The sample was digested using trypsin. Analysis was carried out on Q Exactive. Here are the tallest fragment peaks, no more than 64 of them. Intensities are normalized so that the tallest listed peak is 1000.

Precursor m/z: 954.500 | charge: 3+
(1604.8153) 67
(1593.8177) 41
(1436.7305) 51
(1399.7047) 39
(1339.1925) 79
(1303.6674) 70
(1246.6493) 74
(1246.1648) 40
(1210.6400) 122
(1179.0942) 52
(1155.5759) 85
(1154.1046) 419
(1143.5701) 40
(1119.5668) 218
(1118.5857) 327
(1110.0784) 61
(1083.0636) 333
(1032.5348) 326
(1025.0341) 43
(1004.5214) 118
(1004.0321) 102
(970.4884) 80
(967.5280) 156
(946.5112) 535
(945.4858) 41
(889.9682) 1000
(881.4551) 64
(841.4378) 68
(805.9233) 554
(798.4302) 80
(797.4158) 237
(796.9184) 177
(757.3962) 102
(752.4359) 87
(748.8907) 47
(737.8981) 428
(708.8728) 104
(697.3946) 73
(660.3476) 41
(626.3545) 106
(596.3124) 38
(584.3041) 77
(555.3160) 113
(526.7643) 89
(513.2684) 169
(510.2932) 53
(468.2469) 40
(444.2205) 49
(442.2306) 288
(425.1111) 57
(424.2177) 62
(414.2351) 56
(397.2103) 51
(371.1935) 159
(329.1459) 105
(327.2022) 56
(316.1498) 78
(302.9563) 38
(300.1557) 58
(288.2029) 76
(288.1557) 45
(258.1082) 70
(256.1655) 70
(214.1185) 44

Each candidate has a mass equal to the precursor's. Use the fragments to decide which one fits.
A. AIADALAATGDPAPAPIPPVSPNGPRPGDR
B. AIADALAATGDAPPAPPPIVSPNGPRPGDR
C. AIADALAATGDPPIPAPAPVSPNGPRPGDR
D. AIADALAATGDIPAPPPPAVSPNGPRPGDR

D; AIADALAATGDIPAPPPPAVSPNGPRPGDR. Number of matched b and y ions: 20 for A, 20 for B, 22 for C and 26 for D.

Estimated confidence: 0.99
Matched peaks:
mz,ion
889.97,y18^2
805.92,y16^2
946.51,y19^2
1154.10,y24^2
1083.06,y22^2
1118.59,y23^2
1032.53,y21^2
442.23,b5
797.42,y16-NH3^2
796.92,y16-H2O^2
371.19,b4
1210.64,y25^2
555.32,b6
626.35,b7
708.87,y14^2
1004.03,y20^2
757.40,y15^2
526.76,y10^2
798.43,b9
970.49,b11
1339.19,y28^2
697.39,b8
256.17,b3
1303.67,y27^2
258.11,ADA internal
841.44,y17^2
881.46,y18-NH3^2
424.22,b5-H2O
1110.08,y23-NH3^2
300.16,IAD internal
327.20,ALAA internal
414.24,a5
397.21,DIPA internal
444.22,y4
748.89,y15-NH3^2
1593.82,y16-NH3
660.35,y13^2
1246.16,y26^2
1399.70,y14-NH3